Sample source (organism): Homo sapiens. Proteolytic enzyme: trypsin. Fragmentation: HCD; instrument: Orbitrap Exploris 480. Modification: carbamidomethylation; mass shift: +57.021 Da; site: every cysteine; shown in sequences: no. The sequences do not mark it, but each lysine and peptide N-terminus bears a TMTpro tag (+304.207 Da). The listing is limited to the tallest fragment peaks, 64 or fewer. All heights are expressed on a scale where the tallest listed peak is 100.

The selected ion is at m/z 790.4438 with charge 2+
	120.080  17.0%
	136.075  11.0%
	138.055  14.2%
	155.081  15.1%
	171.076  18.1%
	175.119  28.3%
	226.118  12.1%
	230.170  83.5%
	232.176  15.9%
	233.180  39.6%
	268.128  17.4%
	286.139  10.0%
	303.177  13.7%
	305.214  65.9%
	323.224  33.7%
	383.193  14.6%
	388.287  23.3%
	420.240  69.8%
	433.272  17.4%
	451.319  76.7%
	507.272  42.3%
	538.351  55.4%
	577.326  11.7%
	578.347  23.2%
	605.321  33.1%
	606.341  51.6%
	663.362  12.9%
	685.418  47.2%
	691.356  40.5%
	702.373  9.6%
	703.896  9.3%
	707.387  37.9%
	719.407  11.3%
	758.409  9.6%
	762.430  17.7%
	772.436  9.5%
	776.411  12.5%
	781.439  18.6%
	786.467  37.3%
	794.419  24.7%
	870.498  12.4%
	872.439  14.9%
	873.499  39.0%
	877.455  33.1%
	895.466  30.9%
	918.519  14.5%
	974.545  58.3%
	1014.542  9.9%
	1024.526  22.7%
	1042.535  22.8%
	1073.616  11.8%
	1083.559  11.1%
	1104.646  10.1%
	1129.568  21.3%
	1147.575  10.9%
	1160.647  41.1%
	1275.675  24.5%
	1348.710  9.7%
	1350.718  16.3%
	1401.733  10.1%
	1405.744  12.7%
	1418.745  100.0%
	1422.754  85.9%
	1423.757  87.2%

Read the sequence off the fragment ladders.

The precursor, m/z 790.4438 with charge state 2+, has neutral mass 1578.873 Da.

The y ladder begins at 19.018 (water plus a proton) and is read from the C-terminus:
y1 451.319: +432.301 = K(+304.21)
y2 538.351: +87.032 = S
y3 685.418: +147.067 = F
y4 786.467: +101.049 = T
y5 873.499: +87.032 = S
y6 974.545: +101.046 = T
y7 1073.616: +99.071 = V
y8 1160.647: +87.031 = S
From the last y ion up to MH+: 419.23 = D with the terminal +304.21

b ions read from the N-terminal end; the starting point is a proton (1.007):
b1 420.240: +419.233 = D with the terminal +304.21
b2 507.272: +87.032 = S
b3 606.341: +99.069 = V
b4 707.387: +101.046 = T
b5 794.419: +87.032 = S
b6 895.466: +101.047 = T
b7 1042.535: +147.069 = F
b8 1129.568: +87.033 = S
The last b ion falls 432.30 short of MH+ minus water, which corresponds to K(+304.21)

The matched peptide reads DSVTSTFSK and has a calculated mass of 1578.875 Da.

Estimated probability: 99%
Identified fragments:
y1 451.319
b1 420.240
cleaved tag 305.214
y6 974.545
y2 538.351
b3 606.341
y3 685.418
b2 507.272
y8 1160.647
y5 873.499
b4 707.387
y4 786.467
b6-18 877.455
b6 895.466
b5 794.419
a3 578.347
b7 1042.535
b7-18 1024.526
b8 1129.568
p-18(2+) 781.439
imm(F) 120.080
b5-18 776.411
y7 1073.616
a7 1014.542